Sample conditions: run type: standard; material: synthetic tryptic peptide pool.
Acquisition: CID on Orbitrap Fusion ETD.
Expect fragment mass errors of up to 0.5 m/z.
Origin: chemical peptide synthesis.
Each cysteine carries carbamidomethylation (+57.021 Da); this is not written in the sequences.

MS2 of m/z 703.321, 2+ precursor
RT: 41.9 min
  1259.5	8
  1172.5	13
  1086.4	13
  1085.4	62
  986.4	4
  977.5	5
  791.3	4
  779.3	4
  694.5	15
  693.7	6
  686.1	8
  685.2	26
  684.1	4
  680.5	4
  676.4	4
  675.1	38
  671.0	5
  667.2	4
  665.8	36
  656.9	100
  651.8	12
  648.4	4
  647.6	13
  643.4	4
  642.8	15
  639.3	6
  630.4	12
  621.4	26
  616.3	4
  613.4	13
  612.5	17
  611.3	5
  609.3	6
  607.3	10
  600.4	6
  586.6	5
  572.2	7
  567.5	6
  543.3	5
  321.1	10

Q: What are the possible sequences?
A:
1. AIEDWSHFVSSAG, probability 0.99

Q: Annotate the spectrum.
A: 321.1: y4; 543.3: b9^2; 611.3: y11^2; 621.4: b11-H2O^2; 630.4: b11^2; 656.9: b12-H2O^2; 665.8: b12^2; 694.5: p-H2O^2; 791.3: y8; 977.5: y9; 986.4: b8; 1085.4: b9; 1086.4: b9 isotope; 1172.5: b10; 1259.5: b11

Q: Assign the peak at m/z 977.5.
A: Ion: y9. m/z: 977.5. Corresponds to the last 9 residues (WSHFVSSAG), charge 1+.